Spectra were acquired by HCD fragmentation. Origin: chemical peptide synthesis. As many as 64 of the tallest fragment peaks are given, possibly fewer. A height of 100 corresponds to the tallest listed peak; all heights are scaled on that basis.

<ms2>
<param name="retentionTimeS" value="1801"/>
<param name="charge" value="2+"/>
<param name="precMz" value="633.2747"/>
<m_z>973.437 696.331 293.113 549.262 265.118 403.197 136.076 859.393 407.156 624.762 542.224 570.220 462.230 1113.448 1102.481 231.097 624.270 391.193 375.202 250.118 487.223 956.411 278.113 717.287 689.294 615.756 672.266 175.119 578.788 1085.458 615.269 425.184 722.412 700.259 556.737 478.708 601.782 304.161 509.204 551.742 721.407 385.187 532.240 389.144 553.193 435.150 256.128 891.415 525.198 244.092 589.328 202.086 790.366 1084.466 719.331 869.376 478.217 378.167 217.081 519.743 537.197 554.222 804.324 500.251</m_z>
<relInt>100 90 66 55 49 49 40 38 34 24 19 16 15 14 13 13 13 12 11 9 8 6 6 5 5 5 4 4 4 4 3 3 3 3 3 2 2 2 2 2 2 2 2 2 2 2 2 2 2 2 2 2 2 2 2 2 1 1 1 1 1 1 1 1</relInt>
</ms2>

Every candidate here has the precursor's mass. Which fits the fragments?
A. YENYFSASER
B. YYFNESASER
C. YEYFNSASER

A, which is YENYFSASER. Matching b and y ions: 16 for A, 9 for B and 12 for C.

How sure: very strong
Annotation:
immonium Y 136.076
y1 175.119
SE internal 217.081
EN internal 244.092
NY-28 internal 250.118
a2 265.118
NY internal 278.113
b2 293.113
y2 304.161
b3-18 389.144
y3 391.193
b3 407.156
NYF internal 425.184
y4 462.230
y8-18^2 478.217
y8-17^2 478.708
y8^2 487.223
y5-17 532.240
a4 542.224
y5 549.262
y9^2 551.742
b4-17 553.193
ENYF internal 554.222
b4 570.220
p-18^2 624.270
p-17^2 624.762
a5 689.294
y6 696.331
b5-17 700.259
b5 717.287
b6 804.324
y7 859.393
y8-17 956.411
y8 973.437
y9-18 1084.466
y9-17 1085.458
y9 1102.481